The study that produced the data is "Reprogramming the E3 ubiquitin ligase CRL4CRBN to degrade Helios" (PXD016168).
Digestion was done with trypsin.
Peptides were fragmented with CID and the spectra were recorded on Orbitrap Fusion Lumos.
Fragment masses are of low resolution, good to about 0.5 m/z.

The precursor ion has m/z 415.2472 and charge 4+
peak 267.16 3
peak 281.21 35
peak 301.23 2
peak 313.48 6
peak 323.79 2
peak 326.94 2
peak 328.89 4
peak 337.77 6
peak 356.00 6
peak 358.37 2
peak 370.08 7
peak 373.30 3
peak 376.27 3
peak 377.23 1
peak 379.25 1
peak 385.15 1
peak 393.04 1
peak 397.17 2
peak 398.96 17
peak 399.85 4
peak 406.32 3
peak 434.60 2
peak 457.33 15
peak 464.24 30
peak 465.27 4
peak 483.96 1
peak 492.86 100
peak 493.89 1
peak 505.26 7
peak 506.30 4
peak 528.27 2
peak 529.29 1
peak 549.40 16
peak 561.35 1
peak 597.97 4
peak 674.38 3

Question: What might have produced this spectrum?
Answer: (+229.16)-AYPLADAHLTK(+229.16) - 98%

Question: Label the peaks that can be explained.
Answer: 281.21 [b3 2+]; 373.30 [b5 2+]; 376.27 [y1]; 398.96 [y9 3+]; 457.33 [y6 2+ or b7-H2O 2+]; 464.24 [b2]; 465.27 [b2 isotope]; 492.86 [y7 2+]; 549.40 [y8 2+]; 597.97 [y9 2+]; 674.38 [b4]